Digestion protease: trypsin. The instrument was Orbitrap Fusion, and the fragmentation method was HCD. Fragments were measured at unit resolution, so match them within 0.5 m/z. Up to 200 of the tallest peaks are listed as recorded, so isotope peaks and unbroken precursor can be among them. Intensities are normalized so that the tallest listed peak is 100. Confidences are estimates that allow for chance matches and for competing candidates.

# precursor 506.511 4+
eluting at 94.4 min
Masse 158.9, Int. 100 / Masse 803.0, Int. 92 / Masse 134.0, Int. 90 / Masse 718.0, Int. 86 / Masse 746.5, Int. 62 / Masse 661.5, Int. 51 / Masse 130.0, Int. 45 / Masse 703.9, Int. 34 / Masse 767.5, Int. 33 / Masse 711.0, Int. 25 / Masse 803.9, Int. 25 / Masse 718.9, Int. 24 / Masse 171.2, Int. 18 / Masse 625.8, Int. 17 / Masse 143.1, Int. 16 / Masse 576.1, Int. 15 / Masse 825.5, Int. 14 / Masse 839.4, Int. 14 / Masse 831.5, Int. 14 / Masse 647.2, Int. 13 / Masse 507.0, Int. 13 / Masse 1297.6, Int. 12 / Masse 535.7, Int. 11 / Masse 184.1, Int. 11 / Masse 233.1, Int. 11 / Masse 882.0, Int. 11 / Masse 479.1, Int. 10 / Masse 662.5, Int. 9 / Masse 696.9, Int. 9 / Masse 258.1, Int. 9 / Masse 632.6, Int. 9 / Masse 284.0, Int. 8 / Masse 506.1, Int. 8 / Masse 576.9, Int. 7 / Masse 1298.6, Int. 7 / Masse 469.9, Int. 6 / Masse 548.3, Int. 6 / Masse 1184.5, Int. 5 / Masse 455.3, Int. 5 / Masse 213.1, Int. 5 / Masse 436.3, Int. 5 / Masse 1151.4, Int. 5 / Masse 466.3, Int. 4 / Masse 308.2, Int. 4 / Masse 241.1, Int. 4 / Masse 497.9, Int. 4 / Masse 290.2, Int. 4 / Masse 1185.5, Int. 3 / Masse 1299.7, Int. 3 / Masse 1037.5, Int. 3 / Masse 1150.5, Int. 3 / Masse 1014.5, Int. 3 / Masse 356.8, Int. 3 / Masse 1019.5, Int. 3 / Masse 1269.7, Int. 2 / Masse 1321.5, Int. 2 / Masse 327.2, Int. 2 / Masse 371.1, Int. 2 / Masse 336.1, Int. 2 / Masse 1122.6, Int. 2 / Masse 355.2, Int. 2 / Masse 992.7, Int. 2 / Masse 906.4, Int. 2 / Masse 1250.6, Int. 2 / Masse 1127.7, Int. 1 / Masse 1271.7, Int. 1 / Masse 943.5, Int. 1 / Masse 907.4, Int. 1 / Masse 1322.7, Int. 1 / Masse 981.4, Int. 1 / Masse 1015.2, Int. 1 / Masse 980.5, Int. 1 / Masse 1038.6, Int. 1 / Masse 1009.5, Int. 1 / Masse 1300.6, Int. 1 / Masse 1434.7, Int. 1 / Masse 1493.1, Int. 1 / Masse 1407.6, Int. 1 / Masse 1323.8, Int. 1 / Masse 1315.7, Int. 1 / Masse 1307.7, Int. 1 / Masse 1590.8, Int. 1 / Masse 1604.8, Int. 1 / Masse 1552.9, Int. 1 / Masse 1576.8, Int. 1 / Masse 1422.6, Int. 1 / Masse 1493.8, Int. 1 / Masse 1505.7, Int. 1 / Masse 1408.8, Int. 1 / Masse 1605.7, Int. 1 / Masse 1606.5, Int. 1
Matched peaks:
  134.0 y1
  233.1 y2
  171.2 b2
  1019.5 b9
  1150.5 b10
  576.1 b10++
  1434.7 b12
  718.0 b12++
  479.1 b12+++
  767.5 b13++
  803.0 b14++
  535.7 b14+++
  696.9 y11-H2O++
  466.3 b5-H2O
  327.2 a4
  143.1 a2 or b3++
  1297.6 y10 or b11
  158.9 immonium W
Candidates:
1. IGLAEEIRHMFHVAWVD, probability 0.99
Mods: none | Molecular formula: C93H139N25O24S | Calculated monoisotopic mass: 2022.0146 Da | Bond coverage: 8 of 16 | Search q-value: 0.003 | Protein match: Acetyl-CoA carboxylase 1 (Acaca, Q5SWU9) | Location: 1723-1739 | Observed mass: 2022.015 Da | Specificity: one end was not made by the enzyme | Residues the ladder does not order: I1-G2, L3-H9, F11-H12